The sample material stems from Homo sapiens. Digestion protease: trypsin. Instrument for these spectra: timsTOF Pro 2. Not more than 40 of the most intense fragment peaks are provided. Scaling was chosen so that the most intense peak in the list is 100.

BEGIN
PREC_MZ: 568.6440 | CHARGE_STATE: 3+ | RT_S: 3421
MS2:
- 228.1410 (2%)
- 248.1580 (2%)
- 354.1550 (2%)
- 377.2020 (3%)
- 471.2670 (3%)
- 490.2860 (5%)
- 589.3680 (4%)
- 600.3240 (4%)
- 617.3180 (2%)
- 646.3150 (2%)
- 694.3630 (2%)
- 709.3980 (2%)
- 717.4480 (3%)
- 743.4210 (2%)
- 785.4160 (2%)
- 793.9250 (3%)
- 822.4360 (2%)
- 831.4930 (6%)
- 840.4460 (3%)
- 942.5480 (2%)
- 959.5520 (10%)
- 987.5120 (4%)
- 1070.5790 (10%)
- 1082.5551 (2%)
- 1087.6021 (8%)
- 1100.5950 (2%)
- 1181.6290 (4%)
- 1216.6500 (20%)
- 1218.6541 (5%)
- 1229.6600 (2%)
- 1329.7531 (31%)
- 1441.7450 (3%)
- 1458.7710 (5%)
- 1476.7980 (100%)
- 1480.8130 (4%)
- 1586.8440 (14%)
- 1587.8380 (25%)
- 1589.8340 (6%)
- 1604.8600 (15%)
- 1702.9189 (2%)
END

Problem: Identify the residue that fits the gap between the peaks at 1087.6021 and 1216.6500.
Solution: That is a gap of 129.0479, so it matches glutamate (E) (residue mass 129.0426).

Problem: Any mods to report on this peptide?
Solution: The answer is no.

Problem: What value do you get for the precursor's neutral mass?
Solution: 1702.910 Da, where the mass equals 3 times (m/z − 1.00728).

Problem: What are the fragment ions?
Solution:
248.1580: y_2
377.2020: y_3
490.2860: y_4
717.4480: y_6
831.4930: y_7
959.5520: y_8
1087.6021: y_9
1216.6500: y_10
1329.7531: y_11
1476.7980: y_12
1604.8600: y_13
617.3180: b_5
1070.5790: y_9-NH3
600.3240: y_10-NH3²⁺
1458.7710: y_12-H2O
1586.8440: y_13-H2O
1587.8380: y_13-NH3
793.9250: y_13-H2O²⁺

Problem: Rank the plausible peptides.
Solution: VQFLEQQNKVLETK
How sure: 99%

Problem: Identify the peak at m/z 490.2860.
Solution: The signal at m/z 490.2860 is annotated y_4: the last 4 residues (LETK), charge 1+.

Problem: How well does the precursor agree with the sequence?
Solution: Calculated m/z 568.6491 implies an error of -8.9 ppm.

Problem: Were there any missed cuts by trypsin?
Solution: Missed sites: 1, after K9.

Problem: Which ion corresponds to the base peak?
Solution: The ion y_12 gives the peak at m/z 1476.7980; it corresponds to the last 12 residues (FLEQQNKVLETK), charge 1+.